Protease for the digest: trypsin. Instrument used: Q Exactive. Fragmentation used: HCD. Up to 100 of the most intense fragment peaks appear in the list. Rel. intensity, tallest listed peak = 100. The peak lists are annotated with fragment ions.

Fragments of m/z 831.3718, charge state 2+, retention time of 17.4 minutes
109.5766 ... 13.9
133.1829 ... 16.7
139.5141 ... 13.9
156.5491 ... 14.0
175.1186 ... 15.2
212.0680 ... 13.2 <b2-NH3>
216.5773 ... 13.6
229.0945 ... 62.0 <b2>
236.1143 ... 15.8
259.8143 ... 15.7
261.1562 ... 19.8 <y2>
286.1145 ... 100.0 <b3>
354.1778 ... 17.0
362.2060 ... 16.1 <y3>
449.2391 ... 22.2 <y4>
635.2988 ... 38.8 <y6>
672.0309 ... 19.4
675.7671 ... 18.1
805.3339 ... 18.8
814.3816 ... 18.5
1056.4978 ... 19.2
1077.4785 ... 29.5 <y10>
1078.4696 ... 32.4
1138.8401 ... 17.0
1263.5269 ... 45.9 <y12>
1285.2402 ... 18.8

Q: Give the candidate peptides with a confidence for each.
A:
1. NNGLGEGQEQGESTNK | very high, 99%